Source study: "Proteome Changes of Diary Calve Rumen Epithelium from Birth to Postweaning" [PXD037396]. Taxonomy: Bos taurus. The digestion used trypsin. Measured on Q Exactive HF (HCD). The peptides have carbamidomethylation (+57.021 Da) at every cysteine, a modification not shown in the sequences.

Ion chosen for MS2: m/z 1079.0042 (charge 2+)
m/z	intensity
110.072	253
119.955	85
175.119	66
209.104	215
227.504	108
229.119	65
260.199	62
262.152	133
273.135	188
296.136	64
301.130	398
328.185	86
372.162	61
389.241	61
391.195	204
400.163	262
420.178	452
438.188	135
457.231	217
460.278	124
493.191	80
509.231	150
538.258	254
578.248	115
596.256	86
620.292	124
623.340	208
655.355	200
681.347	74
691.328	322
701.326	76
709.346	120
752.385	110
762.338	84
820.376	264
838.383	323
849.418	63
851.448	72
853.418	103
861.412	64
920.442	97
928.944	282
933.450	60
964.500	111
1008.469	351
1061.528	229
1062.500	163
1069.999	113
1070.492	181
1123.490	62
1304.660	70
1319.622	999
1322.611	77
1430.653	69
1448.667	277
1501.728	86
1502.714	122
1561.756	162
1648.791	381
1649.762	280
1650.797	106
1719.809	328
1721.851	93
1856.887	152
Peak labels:
175.119	y1
262.152	y2
391.195	y3
762.338	y7
861.412	y8
1008.469	y9
1123.490	y10
1319.622	y12
1448.667	y13
1561.756	y14
1648.791	y15
1719.809	y16
1856.887	y17
928.944	y17^2
301.130	b2
438.188	b3
509.231	b4
596.256	b5
709.346	b6
838.383	b7
1430.653	y13-H2O
920.442	y17-NH3^2
420.178	b3-H2O
578.248	b5-H2O
691.328	b6-H2O
820.376	b7-H2O
273.135	a2
681.347	a6
1069.999	precursor-H2O^2
1070.492	precursor-NH3^2
209.104	int. HA
296.136	int. HAS
110.072	imm. H
Best hit: HYHASLEPVDFVNAADESR
Confidence: very strong
Other possibilities: none
Molecular formula: C94H137N27O32
Matched intensity: 65%
Backbone bonds with an ion: 13 of 18
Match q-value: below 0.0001
Neutral mass: 2155.994 Da
Order not fixed by the main ion series: H1-Y2, P8-V9, N13-D16